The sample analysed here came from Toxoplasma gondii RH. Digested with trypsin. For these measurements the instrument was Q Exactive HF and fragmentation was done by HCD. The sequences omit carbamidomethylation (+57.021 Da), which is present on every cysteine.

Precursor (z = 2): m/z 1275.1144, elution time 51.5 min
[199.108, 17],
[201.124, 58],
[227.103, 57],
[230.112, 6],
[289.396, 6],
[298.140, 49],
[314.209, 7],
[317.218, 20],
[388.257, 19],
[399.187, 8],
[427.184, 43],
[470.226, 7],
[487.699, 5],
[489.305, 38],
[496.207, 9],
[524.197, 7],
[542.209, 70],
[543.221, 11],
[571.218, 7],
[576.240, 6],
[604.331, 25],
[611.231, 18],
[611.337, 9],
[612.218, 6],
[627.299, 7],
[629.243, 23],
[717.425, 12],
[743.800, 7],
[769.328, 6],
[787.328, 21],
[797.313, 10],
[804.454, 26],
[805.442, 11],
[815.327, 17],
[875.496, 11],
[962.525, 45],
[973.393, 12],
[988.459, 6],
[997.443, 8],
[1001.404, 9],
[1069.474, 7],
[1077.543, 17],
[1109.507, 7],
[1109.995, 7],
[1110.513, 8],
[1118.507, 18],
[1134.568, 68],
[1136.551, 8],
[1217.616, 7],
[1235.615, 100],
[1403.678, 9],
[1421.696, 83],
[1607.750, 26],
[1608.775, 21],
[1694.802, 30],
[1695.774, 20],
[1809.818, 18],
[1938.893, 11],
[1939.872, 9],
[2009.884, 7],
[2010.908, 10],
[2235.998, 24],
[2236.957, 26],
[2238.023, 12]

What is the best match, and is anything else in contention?
SLIPEAEDSWWTGDSASLDTAGIK
Match probability: 0.90

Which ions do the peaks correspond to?
int(PE-28) at 199.108 | b2 at 201.124 | int(PE) at 227.103 | int(TAG) at 230.112 | int(PEA) at 298.140 | b3 at 314.209 | y3 at 317.218 | y4 at 388.257 | int(PEAE) at 427.184 | y5 at 489.305 | int(PEAED) at 542.209 | y6 at 604.331 | b6 at 611.337 | int(PEAEDS) at 629.243 | y7 at 717.425 | y8 at 804.454 | y9 at 875.496 | y10 at 962.525 | y11 at 1077.543 | y21-18^2+ at 1109.507 | y21-17^2+ at 1109.995 | b10-18 at 1110.513 | y21^2+ at 1118.507 | y12 at 1134.568 | y13-18 at 1217.616 | y13 at 1235.615 | y14-18 at 1403.678 | y14 at 1421.696 | y15 at 1607.750 | y16 at 1694.802 | y17 at 1809.818 | y18 at 1938.893 | y19 at 2009.884 | y21 at 2235.998

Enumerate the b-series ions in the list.
b2, b3 and b6.